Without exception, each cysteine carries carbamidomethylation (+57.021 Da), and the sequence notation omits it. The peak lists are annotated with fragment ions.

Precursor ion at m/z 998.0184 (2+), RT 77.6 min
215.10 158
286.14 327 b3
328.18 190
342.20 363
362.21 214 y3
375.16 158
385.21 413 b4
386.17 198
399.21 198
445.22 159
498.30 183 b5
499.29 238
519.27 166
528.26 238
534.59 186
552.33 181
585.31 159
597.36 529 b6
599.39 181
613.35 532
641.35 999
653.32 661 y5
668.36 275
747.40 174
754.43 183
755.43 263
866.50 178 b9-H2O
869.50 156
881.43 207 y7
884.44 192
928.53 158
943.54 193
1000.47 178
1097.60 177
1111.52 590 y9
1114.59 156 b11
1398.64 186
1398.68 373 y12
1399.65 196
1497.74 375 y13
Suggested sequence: DVAVLVSTVTEVEQYQSK (probable, 90%)
Chemical formula: C87H143N21O32 | Monoisotopic mass: 1994.0208 Da | Precursor error: +0.7 ppm | Intensity explained: 39% | Cleavages seen: 8 of 17 | Protein's organism: Homo sapiens | Measured neutral mass: 1994.022 Da

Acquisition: Sample: Homo sapiens. Sample conditions: material: esophagogastric junction tissue. Protease: trypsin. The peptides were measured on autoflex.